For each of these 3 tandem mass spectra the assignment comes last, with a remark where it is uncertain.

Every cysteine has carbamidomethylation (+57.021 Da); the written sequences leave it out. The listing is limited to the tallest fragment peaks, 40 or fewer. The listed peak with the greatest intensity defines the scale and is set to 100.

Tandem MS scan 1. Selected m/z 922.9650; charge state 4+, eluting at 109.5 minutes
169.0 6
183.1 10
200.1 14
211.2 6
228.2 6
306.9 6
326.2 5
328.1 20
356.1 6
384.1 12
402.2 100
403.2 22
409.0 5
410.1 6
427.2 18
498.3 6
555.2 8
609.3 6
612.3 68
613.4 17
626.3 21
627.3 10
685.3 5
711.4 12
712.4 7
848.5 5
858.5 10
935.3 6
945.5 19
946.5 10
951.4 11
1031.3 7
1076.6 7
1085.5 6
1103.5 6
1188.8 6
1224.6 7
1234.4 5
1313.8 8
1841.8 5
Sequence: AQQVQAPVELYSDWLTVGHVDEFMSFVPIPGTK [90%]
Formula: C170H254N40O50S; Calculated monoisotopic mass: 3687.8283 Da; Organism: Homo sapiens
Assigned peaks: 402.2: y4, 612.3: y6, 306.9: y6(2+), 711.4: y7, 356.1: y7(2+), 858.5: y8, 945.5: y9, 1076.6: y10, 200.1: b2, 328.1: b3, 427.2: b4, 555.2: b5, 626.3: b6, 951.4: b9, 384.1: y4-H2O, 498.3: y5-NH3, 183.1: b2-NH3, 410.1: b4-NH3, 609.3: b6-NH3, 1224.6: b22-H2O(2+), 403.2: y4 iso1, 613.4: y6 iso1, 627.3: b6 iso1, 946.5: y9 iso1

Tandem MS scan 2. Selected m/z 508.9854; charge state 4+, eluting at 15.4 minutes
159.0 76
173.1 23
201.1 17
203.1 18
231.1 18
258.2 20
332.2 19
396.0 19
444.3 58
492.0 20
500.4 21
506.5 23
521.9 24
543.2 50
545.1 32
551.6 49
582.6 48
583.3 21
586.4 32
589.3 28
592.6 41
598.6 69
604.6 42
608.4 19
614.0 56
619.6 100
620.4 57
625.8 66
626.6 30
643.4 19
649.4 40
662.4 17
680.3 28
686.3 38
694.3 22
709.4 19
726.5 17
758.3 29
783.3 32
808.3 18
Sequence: SAETEKEM[Oxidation]ATMKEEFQK [70%]; else SAETEKEMATM[Oxidation]KEEFQK [25%]
The peaks do not settle the modification site.
Assigned peaks, assuming the first: 680.3: y5, 808.3: y6, 694.3: y11(2+), 625.8: y15(3+), 649.4: y16(3+), 159.0: b2, 258.2: y2-NH3, 758.3: y12(2+) or b7-NH3

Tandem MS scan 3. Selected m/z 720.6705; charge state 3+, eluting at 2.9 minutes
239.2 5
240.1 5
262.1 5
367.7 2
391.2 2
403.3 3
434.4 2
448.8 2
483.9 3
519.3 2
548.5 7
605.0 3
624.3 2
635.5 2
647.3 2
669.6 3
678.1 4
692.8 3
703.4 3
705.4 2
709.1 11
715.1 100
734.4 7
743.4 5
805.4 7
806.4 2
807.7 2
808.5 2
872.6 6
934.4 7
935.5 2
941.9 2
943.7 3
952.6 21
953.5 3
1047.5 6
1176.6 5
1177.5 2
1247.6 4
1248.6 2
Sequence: QKCEETHAELEASQKESR [99%]
Formula: C86H142N28O35S; Calculated monoisotopic mass: 2158.9913 Da; Organism: Homo sapiens
Assigned peaks: 262.1: y2, 391.2: y3, 519.3: y4, 647.3: y5, 734.4: y6, 805.4: y7, 403.3: y7(2+), 934.4: y8, 1047.5: y9, 1176.6: y10, 1247.6: y11, 692.8: y12(2+), 743.4: y13(2+), 807.7: y14(2+), 872.6: y15(2+), 952.6: y16(2+), 239.2: b2-H2O, 715.1: parent-H2O(3+), 806.4: y7 iso1, 935.5: y8 iso1, 1177.5: y10 iso1, 1248.6: y11 iso1

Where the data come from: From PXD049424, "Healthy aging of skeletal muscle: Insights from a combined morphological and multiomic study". The analysed material came from Homo sapiens. Recorded for this sample: material: skeletal muscle biopsy; clinical group: healthy (no neuromuscular disorder); extract: whole tissue protein lysate, tryptic digest. The digest was prepared with trypsin. Mass spectrometer: Orbitrap Fusion Lumos. Fragmentation method: HCD. Fragments were measured at unit resolution, so match them within 0.5 m/z.